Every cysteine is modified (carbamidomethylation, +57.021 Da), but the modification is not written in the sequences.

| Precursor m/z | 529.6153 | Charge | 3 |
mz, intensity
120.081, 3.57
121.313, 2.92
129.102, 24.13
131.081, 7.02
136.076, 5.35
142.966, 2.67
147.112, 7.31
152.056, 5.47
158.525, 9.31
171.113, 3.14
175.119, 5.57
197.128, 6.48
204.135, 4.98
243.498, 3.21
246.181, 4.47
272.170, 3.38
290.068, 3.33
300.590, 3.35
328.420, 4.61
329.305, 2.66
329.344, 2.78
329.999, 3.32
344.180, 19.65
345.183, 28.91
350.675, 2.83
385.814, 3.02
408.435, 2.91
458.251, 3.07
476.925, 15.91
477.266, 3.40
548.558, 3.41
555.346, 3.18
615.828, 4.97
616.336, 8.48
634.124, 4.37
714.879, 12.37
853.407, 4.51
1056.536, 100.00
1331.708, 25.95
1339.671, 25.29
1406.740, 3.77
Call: SAPTGSINMISKQPR, fairly confident, 90%
Mods: none
Molecular formula: C66H115N21O22S
Matched intensity: 19%
Backbone bonds with an ion: 5 of 14
Organism: Escherichia coli
Assigned peaks: 131.081 is a2, 175.119 is y1, 272.170 is y2, 476.925 is y13^3+, 615.828 is y11^2+, 714.879 is y13^2+, 1331.708 is y12

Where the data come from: Sample organism: Escherichia coli. Conditions of this sample: strain: chi1488 (minicell-producing); material: minicells (cell poles); extract: anti-GFP pull-down of MS2-GFP-bound RNA, on-bead tryptic digest. The digest was prepared with trypsin. Acquired on Q Exactive Plus. Where isotope peaks gave a fragment's charge, it was converted to its singly charged m/z.